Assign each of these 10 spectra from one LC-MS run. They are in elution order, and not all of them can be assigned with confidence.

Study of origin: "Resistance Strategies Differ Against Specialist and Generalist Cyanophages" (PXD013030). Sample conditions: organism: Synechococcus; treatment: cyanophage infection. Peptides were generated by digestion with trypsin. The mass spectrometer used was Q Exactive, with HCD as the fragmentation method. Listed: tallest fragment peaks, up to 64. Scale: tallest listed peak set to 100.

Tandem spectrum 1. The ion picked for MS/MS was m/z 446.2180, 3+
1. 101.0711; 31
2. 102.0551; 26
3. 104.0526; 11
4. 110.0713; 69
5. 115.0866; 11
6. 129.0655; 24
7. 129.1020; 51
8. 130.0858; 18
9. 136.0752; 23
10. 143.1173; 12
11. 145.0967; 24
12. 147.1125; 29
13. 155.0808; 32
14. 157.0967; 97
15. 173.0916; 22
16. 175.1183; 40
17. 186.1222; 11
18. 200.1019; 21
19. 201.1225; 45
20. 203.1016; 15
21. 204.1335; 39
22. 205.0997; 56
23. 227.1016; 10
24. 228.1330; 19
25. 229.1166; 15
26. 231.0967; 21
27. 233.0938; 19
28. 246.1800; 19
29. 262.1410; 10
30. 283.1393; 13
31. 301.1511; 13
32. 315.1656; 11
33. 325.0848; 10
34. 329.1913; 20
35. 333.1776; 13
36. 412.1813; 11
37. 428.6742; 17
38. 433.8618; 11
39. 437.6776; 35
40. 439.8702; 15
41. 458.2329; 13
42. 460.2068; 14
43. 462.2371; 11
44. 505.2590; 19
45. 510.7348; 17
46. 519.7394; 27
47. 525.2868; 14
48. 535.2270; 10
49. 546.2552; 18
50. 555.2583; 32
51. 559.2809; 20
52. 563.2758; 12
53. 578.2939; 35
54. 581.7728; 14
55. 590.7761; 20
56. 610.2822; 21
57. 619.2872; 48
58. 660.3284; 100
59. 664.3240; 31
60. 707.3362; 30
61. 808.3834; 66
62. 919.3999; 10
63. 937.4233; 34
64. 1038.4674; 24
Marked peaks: 147.1125 (y1), 262.1410 (y2), 578.2939 (y4), 707.3362 (y5), 808.3834 (y6), 937.4233 (y7), 1038.4674 (y8), 519.7394 (y8 2+), 555.2583 (y9 2+), 590.7761 (y10 2+), 619.2872 (y11 2+), 157.0967 (b2), 228.1330 (b3), 130.0858 (y1-NH3), 460.2068 (y7-H2O 2+), 510.7348 (y8-H2O 2+), 546.2552 (y9-H2O 2+), 581.7728 (y10-H2O 2+), 610.2822 (y11-H2O 2+), 129.1020 (a2), 200.1019 (int GAA), 301.1511 (int GAAT), 102.0551 (imm. E), 104.0526 (imm. M)
Leading candidate: VGAATETEMK[Carbamidomethyl]DK (55%); else VGAATETEM[Carbamidomethyl]KDK (15%); else other (30%)

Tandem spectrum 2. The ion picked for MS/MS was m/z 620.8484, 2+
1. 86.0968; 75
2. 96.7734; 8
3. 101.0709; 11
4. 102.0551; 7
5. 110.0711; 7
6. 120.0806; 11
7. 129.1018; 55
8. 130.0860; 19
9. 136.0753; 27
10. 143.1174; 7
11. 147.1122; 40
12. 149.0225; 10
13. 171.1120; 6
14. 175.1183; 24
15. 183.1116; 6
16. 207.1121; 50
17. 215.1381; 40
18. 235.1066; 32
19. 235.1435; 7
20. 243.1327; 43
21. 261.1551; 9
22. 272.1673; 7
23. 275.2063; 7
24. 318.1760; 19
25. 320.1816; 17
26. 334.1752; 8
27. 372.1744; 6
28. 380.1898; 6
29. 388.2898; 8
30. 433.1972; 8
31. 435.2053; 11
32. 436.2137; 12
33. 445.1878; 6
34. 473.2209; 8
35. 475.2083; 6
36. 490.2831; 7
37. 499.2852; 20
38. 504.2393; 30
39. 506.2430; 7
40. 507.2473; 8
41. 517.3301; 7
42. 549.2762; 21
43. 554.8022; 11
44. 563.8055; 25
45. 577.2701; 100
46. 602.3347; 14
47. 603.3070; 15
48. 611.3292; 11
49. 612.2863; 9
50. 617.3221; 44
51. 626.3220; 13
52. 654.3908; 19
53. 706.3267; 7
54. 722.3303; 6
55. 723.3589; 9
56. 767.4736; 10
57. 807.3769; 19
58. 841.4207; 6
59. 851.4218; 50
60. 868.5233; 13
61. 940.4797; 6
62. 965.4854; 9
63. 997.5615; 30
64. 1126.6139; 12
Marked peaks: 147.1122 (y1), 275.2063 (y2), 388.2898 (y3), 517.3301 (y4), 654.3908 (y5), 767.4736 (y6), 868.5233 (y7), 997.5615 (y8), 499.2852 (y8 2+), 1126.6139 (y9), 563.8055 (y9 2+), 243.1327 (b2), 372.1744 (b3), 473.2209 (b4), 723.3589 (b6), 965.4854 (b8), 129.1018 (y1-H2O), 130.0860 (y1-NH3), 490.2831 (y8-H2O 2+), 554.8022 (y9-H2O 2+), 215.1381 (a2), 380.1898 (int IHE), 86.0968 (imm. L/I), 102.0551 (imm. E), 110.0711 (imm. H)
Leading candidate: IEETIHELKK via the M+1 peak (99%)
Mods: none
Matched intensity: 43%
Bonds covered: 9 of 9

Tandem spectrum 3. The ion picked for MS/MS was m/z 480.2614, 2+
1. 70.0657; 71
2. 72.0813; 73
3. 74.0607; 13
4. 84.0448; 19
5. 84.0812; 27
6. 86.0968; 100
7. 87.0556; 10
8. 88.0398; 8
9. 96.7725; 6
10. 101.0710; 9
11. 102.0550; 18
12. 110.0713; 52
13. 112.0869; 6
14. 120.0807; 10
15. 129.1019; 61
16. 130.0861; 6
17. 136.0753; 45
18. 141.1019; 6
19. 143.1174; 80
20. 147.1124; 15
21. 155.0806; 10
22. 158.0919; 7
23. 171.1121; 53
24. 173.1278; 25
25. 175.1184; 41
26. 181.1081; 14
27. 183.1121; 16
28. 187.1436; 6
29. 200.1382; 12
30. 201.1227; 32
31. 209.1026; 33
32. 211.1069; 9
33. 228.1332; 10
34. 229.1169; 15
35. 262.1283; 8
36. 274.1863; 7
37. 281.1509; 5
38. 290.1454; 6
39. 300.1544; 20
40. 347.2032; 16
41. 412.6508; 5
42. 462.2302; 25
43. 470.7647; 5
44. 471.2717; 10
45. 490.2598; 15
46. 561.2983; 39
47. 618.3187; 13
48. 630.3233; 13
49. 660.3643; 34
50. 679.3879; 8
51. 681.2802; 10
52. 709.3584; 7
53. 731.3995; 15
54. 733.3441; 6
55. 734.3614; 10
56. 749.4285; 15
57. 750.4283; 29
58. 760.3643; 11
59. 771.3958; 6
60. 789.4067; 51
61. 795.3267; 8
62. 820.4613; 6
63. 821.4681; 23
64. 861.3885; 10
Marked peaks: 175.1184 (y1), 347.2032 (y3), 462.2302 (y4), 561.2983 (y5), 281.1509 (y5 2+), 660.3643 (y6), 789.4067 (y7), 171.1121 (b2), 300.1544 (b3), 158.0919 (y1-NH3), 771.3958 (y7-H2O), 143.1174 (a2), 72.0813 (imm. V), 74.0607 (imm. T), 84.0448 (imm. E-H2O), 102.0550 (imm. E), 112.0869 (imm. R-NH3)
Leading candidate: AVEVVN[Deamidated]ATR (99%)
Mods: deamidation on N6
Precursor mass error: -0.1 ppm
Matched intensity: 37%
Bonds covered: 6 of 8

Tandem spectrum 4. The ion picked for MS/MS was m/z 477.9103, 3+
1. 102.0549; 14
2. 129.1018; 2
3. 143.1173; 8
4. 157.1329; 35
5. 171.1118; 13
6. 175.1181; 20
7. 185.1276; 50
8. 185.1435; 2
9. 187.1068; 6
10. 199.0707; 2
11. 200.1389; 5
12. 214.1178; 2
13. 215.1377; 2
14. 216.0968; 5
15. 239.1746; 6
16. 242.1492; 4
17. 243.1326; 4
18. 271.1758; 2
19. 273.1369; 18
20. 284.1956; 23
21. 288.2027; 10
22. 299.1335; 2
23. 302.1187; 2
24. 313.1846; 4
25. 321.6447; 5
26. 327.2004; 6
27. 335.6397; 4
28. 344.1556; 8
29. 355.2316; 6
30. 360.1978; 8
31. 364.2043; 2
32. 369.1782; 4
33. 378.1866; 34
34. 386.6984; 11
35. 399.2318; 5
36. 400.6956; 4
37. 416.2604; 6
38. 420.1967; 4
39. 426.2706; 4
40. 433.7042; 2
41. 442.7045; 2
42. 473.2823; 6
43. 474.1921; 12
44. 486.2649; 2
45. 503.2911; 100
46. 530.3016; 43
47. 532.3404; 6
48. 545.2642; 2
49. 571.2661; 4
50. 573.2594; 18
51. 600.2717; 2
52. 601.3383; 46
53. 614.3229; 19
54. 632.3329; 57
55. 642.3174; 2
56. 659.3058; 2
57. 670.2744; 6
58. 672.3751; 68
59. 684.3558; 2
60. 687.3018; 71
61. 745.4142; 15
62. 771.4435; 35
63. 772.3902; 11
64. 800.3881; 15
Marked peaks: 503.2911 (y4), 632.3329 (y5), 745.4142 (y6), 474.1921 (b4), 573.2594 (b5), 687.3018 (b6), 344.1556 (b6 2+), 800.3881 (b7), 400.6956 (b7 2+), 129.1018 (y1-H2O), 486.2649 (y4-NH3), 614.3229 (y5-H2O), 364.2043 (y6-H2O 2+), 670.2744 (b6-NH3), 335.6397 (b6-NH3 2+), 545.2642 (a5), 659.3058 (a6), 772.3902 (a7), 327.2004 (int VNL), 102.0549 (imm. E)
Leading candidate: SDRDVNLES[Formyl]QLK (35%); else other (65%)

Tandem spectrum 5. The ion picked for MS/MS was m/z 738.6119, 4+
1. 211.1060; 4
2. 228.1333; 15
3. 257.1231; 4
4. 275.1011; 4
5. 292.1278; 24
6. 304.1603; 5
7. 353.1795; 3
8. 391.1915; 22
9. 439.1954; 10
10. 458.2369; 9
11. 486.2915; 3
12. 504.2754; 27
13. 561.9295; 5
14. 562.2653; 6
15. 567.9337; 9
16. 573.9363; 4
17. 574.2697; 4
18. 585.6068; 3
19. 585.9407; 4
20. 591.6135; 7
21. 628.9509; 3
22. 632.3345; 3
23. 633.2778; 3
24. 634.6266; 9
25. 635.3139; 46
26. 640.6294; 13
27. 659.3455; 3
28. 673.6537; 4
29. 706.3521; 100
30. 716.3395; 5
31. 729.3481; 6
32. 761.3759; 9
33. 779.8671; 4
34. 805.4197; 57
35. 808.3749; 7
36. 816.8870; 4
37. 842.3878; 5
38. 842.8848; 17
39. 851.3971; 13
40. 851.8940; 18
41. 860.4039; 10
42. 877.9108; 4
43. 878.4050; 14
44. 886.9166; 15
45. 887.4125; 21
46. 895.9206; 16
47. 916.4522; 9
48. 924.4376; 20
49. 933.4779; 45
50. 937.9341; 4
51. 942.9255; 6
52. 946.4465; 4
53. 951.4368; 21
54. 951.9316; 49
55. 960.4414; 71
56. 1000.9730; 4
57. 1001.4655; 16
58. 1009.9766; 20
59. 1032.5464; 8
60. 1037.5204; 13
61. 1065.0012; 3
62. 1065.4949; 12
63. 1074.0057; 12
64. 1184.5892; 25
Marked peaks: 304.1603 (y2), 391.1915 (y3), 504.2754 (y4), 635.3139 (y5), 706.3521 (y6), 805.4197 (y7), 933.4779 (y8), 1032.5464 (y9), 257.1231 (b2), 816.8870 (b15 2+), 860.4039 (b16 2+), 573.9363 (b16 3+), 895.9206 (b17 2+), 960.4414 (b18 2+), 640.6294 (b18 3+), 1009.9766 (b19 2+), 673.6537 (b19 3+), 1074.0057 (b20 2+), 716.3395 (b20 3+), 916.4522 (y8-NH3), 458.2369 (y8-H2O 2+), 353.1795 (b3-NH3), 779.8671 (b14-NH3 2+), 808.3749 (b15-NH3 2+), 851.3971 (b16-H2O 2+), 851.8940 (b16-NH3 2+), 886.9166 (b17-H2O 2+), 887.4125 (b17-NH3 2+), 951.4368 (b18-H2O 2+), 951.9316 (b18-NH3 2+), 1000.9730 (b19-H2O 2+), 1001.4655 (b19-NH3 2+), 1065.0012 (b20-H2O 2+), 1065.4949 (b20-NH3 2+), 228.1333 (int IN), 574.2697 (b16 3+ iso1)
Leading candidate: QQLINTHQTHGTDTGSAEVQVAMLSER (80%); else QQLINSHQTHATDTGSAEVQVAMLSER (5%)

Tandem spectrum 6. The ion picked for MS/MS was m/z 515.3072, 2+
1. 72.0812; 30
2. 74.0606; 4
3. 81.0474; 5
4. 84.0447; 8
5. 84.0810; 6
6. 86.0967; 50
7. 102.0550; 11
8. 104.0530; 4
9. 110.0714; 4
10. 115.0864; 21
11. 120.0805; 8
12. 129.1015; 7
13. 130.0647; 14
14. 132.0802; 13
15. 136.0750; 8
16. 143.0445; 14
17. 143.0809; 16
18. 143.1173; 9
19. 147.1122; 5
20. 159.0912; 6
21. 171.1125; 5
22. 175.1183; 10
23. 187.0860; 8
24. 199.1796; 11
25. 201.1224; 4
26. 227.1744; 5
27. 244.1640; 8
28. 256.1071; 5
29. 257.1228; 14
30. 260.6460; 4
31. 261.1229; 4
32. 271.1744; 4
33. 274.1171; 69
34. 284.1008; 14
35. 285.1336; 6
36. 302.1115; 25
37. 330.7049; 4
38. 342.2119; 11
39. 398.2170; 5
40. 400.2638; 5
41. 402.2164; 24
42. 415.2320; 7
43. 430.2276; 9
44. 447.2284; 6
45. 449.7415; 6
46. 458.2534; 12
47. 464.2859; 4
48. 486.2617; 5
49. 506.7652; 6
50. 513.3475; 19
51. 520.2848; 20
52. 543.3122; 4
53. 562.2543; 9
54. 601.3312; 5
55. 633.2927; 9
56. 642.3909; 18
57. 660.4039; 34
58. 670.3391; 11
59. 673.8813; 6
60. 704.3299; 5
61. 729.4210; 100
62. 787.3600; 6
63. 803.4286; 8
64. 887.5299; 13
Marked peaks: 147.1122 (y1), 464.2859 (y4), 660.4039 (y6), 330.7049 (y6 2+), 887.5299 (y9), 143.0809 (b2), 257.1228 (b4), 129.1015 (y1-H2O), 115.0864 (a2), 415.2320 (int PVFA), 72.0812 (imm. V), 84.0810 (imm. K-NH3), 86.0967 (imm. L/I), 120.0805 (imm. F)
Leading candidate: AAGGIPVFAVK (70%); else other (30%)

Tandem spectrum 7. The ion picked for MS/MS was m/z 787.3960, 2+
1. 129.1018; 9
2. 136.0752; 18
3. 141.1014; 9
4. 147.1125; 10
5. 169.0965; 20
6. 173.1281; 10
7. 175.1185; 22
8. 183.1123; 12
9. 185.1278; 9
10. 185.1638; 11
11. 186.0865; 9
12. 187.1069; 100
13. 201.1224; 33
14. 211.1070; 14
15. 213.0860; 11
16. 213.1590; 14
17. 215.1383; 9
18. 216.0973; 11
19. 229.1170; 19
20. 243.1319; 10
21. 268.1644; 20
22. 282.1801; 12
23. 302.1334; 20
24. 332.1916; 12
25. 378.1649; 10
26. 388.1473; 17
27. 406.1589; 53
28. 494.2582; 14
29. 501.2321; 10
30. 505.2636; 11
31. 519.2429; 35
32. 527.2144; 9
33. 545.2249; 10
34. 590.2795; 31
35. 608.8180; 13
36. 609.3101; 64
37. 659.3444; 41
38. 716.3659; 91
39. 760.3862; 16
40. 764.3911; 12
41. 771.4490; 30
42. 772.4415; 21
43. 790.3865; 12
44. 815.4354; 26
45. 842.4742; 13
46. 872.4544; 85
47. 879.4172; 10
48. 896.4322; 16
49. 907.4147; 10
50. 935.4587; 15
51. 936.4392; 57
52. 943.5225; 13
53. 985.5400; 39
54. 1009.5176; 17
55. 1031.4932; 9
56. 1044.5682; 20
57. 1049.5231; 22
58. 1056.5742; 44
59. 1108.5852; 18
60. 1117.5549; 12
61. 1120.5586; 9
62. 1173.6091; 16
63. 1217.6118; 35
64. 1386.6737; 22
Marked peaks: 147.1125 (y1), 332.1916 (y3), 764.3911 (y7), 935.4587 (y9), 608.8180 (y12 2+), 229.1170 (b2), 129.1018 (y1-H2O), 211.1070 (b2-H2O), 201.1224 (a2)
Leading candidate: EVEPALGNGN[Deamidated]FLGQK (55%); else EVEPALGN[Deamidated]GNFLGQK (5%); else other (40%)

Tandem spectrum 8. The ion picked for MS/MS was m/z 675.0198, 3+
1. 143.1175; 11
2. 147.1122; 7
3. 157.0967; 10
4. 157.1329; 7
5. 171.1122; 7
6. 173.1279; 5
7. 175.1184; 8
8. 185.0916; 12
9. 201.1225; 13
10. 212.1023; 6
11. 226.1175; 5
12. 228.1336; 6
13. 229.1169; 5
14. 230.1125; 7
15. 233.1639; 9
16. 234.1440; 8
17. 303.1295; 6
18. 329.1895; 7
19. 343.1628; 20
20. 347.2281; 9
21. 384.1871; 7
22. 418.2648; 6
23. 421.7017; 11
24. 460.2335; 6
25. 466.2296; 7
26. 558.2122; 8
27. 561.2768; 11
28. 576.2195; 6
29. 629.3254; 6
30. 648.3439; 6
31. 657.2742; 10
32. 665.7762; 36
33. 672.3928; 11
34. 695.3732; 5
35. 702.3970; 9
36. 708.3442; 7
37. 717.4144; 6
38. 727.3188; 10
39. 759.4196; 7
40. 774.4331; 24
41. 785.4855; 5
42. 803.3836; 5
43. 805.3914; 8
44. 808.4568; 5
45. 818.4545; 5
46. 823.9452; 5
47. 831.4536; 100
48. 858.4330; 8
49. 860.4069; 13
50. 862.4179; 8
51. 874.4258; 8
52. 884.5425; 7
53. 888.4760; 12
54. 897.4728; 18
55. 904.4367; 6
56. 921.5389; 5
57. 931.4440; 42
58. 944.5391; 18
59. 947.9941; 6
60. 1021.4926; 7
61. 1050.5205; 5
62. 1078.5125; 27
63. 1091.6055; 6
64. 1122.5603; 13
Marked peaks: 147.1122 (y1), 347.2281 (y3), 418.2648 (y4), 717.4144 (y7), 774.4331 (y8), 831.4536 (y9), 944.5391 (y10), 1091.6055 (y11), 803.3836 (b17 2+), 201.1225 (y4-NH3 2+), 228.1336 (int IGG), 303.1295 (int SSGA)
Leading candidate: K[Carboxymethyl]AVSADSSGAFIGGGELASLK (25%); else other (75%)

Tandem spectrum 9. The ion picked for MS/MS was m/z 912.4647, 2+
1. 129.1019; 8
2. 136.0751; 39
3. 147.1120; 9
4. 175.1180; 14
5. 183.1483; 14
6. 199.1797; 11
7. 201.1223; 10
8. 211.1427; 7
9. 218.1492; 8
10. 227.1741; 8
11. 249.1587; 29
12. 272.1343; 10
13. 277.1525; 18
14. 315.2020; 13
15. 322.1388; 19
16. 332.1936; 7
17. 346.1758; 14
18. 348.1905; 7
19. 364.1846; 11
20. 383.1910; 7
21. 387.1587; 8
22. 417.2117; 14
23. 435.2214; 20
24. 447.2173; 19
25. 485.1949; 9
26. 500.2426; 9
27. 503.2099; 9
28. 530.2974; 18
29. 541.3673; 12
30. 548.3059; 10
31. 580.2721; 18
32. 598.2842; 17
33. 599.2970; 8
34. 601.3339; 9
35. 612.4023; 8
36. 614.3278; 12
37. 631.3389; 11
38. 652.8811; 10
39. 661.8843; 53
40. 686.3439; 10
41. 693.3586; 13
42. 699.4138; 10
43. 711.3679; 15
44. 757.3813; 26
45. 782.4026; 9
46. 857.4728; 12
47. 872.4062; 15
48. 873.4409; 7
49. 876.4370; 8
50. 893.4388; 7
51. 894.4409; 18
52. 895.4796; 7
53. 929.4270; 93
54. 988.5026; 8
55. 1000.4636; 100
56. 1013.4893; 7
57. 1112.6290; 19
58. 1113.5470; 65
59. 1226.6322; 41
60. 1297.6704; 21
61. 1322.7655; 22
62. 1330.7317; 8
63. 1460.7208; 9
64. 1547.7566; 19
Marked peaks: 175.1180 (y1), 272.1343 (y2), 387.1587 (y3), 500.2426 (y4), 686.3439 (y6), 757.3813 (y7), 872.4062 (y8), 929.4270 (y9), 1000.4636 (y10), 1113.5470 (y11), 1226.6322 (y12), 1297.6704 (y13), 1460.7208 (y14), 1547.7566 (y15), 277.1525 (b2), 364.1846 (b3), 598.2842 (b5), 711.3679 (b6), 895.4796 (b8), 346.1758 (b3-H2O), 580.2721 (b5-H2O), 693.3586 (b6-H2O), 249.1587 (a2), 199.1797 (int LL-CO), 201.1223 (int IS), 227.1741 (int LL), 322.1388 (int SYA), 348.1905 (int YAL), 435.2214 (int ISYA), 136.0751 (imm. Y)
Leading candidate: YISYALLAGDASVLDD[Dehydrated]R (80%); else YISYALLAGDASVLD[Dehydrated]DR (5%)

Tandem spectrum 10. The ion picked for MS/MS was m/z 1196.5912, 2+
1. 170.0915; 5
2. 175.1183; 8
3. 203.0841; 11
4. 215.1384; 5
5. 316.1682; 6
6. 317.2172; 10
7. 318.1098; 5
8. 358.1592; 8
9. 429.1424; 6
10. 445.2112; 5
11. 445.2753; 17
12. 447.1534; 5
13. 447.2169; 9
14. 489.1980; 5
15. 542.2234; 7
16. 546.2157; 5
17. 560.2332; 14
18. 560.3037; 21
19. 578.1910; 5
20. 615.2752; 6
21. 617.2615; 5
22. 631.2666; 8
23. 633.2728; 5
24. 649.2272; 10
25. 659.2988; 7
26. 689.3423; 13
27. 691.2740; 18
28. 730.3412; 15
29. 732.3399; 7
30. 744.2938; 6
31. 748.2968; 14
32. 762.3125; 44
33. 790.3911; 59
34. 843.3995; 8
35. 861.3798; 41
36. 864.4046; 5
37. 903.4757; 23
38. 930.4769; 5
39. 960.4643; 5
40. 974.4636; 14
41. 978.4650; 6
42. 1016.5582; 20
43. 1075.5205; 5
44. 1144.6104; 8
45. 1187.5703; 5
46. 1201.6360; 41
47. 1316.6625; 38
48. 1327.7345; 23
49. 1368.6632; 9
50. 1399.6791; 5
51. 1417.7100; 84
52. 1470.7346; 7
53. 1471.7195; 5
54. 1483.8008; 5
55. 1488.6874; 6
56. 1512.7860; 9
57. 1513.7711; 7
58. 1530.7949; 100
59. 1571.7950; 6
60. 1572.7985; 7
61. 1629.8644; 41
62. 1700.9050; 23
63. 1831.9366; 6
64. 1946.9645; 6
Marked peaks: 317.2172 (y3), 445.2753 (y4), 560.3037 (y5), 689.3423 (y6), 790.3911 (y7), 903.4757 (y8), 1016.5582 (y9), 1144.6104 (y10), 1201.6360 (y11), 1316.6625 (y12), 1417.7100 (y13), 1530.7949 (y14), 1629.8644 (y15), 1700.9050 (y16), 1831.9366 (y17), 1946.9645 (y18), 203.0841 (b2), 316.1682 (b3), 445.2112 (b4), 560.2332 (b5), 691.2740 (b6), 762.3125 (b7), 861.3798 (b8), 974.4636 (b9), 1075.5205 (b10), 1512.7860 (y14-H2O), 1513.7711 (y14-NH3), 542.2234 (b5-H2O), 1187.5703 (parent-NH3 2+), 215.1384 (int LT), 318.1098 (int DMA), 358.1592 (int IED), 447.1534 (int EDMA), 489.1980 (int MIED)
Leading candidate: AMIEDMAVLTN[Deamidated]GQLITEDQGLK via the M+1 peak (90%)
Mods: deamidation on N11
Matched intensity: 76%
Bonds covered: 18 of 21